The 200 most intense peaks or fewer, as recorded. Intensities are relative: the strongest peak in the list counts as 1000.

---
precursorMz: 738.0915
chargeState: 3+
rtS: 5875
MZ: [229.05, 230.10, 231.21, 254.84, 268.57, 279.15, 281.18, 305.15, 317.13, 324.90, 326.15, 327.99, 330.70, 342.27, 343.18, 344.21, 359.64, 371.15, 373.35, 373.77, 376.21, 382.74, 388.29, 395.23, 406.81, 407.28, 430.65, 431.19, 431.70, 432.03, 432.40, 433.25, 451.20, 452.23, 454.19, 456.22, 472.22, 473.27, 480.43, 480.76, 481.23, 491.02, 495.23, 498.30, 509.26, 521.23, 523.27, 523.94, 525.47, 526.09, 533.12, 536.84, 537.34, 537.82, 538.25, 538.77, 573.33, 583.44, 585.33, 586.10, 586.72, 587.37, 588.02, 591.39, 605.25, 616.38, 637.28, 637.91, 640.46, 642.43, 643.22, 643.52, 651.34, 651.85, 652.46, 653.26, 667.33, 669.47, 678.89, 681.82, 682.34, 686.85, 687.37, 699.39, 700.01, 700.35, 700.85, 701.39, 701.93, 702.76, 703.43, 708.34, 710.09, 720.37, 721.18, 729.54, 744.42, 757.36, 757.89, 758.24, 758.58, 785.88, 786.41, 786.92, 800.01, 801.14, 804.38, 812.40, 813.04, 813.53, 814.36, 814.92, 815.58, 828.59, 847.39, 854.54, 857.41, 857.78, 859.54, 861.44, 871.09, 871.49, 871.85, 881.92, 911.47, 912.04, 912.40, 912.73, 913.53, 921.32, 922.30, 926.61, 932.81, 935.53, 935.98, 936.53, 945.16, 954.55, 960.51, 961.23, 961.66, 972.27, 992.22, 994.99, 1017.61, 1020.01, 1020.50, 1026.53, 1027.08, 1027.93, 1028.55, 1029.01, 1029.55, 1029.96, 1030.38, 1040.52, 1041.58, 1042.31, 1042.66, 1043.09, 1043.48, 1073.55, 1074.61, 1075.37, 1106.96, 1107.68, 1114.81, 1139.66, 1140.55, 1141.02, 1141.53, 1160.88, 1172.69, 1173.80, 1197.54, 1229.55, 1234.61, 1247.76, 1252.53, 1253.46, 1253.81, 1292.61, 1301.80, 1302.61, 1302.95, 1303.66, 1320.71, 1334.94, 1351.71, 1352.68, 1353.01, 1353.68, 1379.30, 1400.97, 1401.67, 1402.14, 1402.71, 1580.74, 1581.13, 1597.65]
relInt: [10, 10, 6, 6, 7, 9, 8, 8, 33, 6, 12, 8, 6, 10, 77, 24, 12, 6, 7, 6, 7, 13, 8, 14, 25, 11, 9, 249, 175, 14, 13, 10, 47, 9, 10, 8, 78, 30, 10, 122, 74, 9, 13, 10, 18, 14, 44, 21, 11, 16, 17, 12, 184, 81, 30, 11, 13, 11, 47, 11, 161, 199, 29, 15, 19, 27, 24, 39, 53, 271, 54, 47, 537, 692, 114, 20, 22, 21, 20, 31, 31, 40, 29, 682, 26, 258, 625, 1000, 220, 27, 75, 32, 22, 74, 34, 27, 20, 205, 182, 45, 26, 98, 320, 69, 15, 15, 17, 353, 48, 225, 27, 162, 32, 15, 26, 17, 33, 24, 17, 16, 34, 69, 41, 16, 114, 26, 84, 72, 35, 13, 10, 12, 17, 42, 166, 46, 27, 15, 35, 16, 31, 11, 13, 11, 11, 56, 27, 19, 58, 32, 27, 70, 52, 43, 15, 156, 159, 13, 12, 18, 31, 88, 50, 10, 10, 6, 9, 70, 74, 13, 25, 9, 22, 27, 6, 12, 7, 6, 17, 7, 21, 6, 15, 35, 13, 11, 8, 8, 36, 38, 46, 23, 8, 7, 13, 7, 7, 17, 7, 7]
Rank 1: (tmtpro)-RGDIDVIVEVIGGIEPAR
How sure: 99%
Runners-up: n/a
Molecular formula: C91[13C]7H167N25[15N]2O30
Calculated mass: 2211.2548 Da
Precursor error: -0.9 ppm
Bond coverage: 12 of 17
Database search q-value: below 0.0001
Measured neutral mass: 2211.253 Da
Ions assigned: b3^2 = 317.13, y3 = 343.18, b5^2 = 431.19, y4 = 472.22, y4 13C = 473.27, b6^2 = 480.76, b7^2 = 537.34, y5 = 585.33, b8^2 = 586.72, y6 or b9-H2O^2 = 642.43, b9^2 = 651.85, y7-NH3 = 682.34, y7 = 699.39, b10^2 = 701.39, b11^2 = 757.36, b12^2 = 786.41, y8 = 812.40, b13^2 = 814.92, b14^2 = 871.09, y9 = 911.47, b15^2 = 935.98, b6 = 960.51, y10 = 1040.52, b7 = 1073.55, b7 13C = 1074.61, y11 = 1139.66, b8 = 1172.69, y13 = 1351.71, y13 13C = 1352.68

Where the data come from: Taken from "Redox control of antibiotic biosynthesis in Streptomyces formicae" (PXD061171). Derived from Streptomyces formicae. Conditions of this sample: material: whole-cell biomass; medium: SFM agar; time: 5 days growth. Protease used: trypsin. Data were collected with CID fragmentation on Orbitrap Eclipse. Fragment masses are of low resolution, good to about 0.5 m/z.